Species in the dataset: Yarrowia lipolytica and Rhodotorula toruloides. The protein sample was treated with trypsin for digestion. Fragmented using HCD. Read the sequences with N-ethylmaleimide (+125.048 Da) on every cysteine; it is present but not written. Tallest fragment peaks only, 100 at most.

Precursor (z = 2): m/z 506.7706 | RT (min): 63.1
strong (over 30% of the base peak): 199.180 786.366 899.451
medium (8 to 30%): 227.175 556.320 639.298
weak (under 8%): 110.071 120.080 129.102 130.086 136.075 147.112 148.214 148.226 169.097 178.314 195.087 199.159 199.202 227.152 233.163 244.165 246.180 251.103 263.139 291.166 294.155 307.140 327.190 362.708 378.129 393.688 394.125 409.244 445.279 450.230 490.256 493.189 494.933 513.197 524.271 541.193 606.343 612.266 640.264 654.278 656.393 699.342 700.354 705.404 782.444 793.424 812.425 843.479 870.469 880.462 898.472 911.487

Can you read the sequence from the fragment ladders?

Precursor record: m/z 506.7706 | charge 2+ | neutral mass 1011.527 Da.

In the y series, reading runs from the C-terminus and begins at water plus a proton (19.018):
y1 147.112: +128.094 = K
y2 246.180: +99.068 = V
y3 409.244: +163.064 = Y
y4 524.271: +115.027 = D
y5 639.298: +115.027 = D
y6 786.366: +147.068 = F
y7 899.451: +113.085 = L/I
Gap from the last y ion to MH+: 113.08 = L/I

The match is ILFDDYVK (calculated mass 1011.528 Da). These steps cannot tell L from I.

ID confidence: 99%
Ion assignments: 120.080 immonium F | 129.102 y1-H2O | 130.086 y1-NH3 | 136.075 immonium Y | 147.112 y1 | 199.180 a2 | 227.175 b2 | 246.180 y2 | 263.139 internal YV | 378.129 internal FDD | 393.688 y6(2+) | 394.125 internal DDY | 409.244 y3 | 450.230 y7(2+) | 493.189 internal DDYV | 524.271 y4 | 541.193 internal FDDY | 639.298 y5 | 786.366 y6 | 899.451 y7
Looks chimeric with: GHVNVVVIGHVDSGK, charge 3, m/z 506.28; its peaks: 195.087 b2 | 291.166 y3 | 294.155 b3 | 699.342 y7 | 705.404 b7 | 812.425 y8